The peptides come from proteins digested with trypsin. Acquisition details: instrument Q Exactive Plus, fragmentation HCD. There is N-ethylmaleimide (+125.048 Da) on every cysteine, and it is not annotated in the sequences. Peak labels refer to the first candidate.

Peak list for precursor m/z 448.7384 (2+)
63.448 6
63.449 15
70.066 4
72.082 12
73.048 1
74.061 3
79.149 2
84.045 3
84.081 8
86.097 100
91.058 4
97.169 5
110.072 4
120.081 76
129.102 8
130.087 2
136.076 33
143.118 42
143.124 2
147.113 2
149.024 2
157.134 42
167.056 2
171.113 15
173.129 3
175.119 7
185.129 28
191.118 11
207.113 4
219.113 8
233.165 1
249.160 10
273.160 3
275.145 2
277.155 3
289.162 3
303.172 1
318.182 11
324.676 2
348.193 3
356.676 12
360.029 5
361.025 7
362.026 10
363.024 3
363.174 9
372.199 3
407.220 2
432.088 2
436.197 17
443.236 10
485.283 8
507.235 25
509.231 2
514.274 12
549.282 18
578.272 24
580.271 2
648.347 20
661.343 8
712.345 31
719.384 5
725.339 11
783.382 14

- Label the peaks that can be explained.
  175.119 (y1), 289.162 (y2), 436.197 (y3), 549.282 (y4), 275.145 (y4++), 712.345 (y5), 356.676 (y5++), 783.382 (y6), 185.129 (b2), 348.193 (b3), 372.199 (y3-CH4SO), 485.283 (y4-CH4SO), 648.347 (y5-CH4SO), 324.676 (y5-CH4SO++), 719.384 (y6-CH4SO), 157.134 (a2), 249.160 (internal YI-CO), 277.155 (internal YI), 86.097 (immonium L/I), 136.076 (immonium Y)

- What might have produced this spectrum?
  LAYIM[Oxidation]NR
Certainty: firm
Probable second peptide in the scan: GLFAGM[Oxidation]QR, 2+, precursor 448.23. Ions: 171.113 (b2), 318.182 (b3), 507.235 (y4), 578.272 (y5), 725.339 (y6)